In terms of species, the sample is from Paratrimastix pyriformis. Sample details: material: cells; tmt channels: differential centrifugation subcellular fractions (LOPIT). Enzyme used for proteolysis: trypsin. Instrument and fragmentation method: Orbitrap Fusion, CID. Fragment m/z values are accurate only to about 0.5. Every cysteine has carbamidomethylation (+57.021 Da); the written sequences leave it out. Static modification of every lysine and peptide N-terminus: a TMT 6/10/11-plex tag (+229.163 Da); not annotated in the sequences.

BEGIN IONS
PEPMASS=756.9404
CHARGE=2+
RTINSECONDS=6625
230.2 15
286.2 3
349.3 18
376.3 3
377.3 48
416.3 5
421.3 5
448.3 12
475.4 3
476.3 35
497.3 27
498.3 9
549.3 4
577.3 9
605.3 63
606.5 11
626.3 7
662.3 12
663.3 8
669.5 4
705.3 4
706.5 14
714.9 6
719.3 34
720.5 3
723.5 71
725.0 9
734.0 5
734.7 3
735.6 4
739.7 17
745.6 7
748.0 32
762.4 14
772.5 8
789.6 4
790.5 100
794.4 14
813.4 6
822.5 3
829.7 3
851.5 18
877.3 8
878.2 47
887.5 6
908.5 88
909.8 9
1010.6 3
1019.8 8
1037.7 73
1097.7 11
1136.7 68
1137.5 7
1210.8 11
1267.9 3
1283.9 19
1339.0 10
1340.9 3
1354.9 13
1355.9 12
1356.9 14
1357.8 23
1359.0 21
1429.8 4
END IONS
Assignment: FVEGGAPPLLGAR
Confidence: 99%
PTMs: only the fixed ones | Bond coverage: 10 of 12 | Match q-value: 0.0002 | Precursor neutral mass: 1511.866 Da | Order not shown by the fragments: P8-L9, A12-R13
Marked peaks: y3-17 (286.2), a1 (349.3), b1 (377.3), y4 (416.3), a2 (448.3), b2 (476.3), a3 (577.3), b3 (605.3), y6 (626.3), b4 (662.3), y7-17 (706.5), b5 (719.3), b5 iso1 (720.5), y7 (723.5), parent-18(2+) (748.0), a6 (762.4), b6-18 (772.5), b6 (790.5), y8 (794.4), y9 (851.5), b7 (887.5), y10 (908.5), y11 (1037.7), b9 (1097.7), y12 (1136.7), b10 (1210.8), b11 (1267.9)